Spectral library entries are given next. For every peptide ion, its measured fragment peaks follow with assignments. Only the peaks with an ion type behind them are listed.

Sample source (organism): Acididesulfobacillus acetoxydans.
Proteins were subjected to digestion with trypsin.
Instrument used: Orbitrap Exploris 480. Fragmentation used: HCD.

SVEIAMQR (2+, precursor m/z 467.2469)
159.114	97	a2
175.120	23	y1
187.109	32	b2
303.180	8	y2
316.152	15	b3
434.219	14	y3
505.255	47	y4
618.344	39	y5
747.386	100	y6
Probability: 99%

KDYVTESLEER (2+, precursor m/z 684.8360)
101.108	8	a1
112.088	7	imm R-NH3
175.120	71	y1
226.120	16	b2-H2O
227.104	8	b2-NH3
244.130	26	b2
304.163	19	y2
407.194	13	b3
478.268	10	a4
506.260	8	b4
633.323	26	y5
762.365	22	y6
863.416	100	y7
962.482	42	y8
1125.547	55	y9
1240.582	68	y10
Probability: 99%

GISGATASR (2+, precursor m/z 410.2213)
112.088	8	imm R-NH3
143.119	79	a2
145.061	5	int. SG
171.114	19	b2
175.120	19	y1
216.100	2	int. SGA
258.146	3	b3
262.153	2	y2
316.163	4	y3-NH3
333.192	5	y3
434.239	17	y4
505.276	9	y5
544.286	3	y6-H2O
562.298	24	y6
631.316	6	y7-H2O
649.330	100	y7
Probability: 99%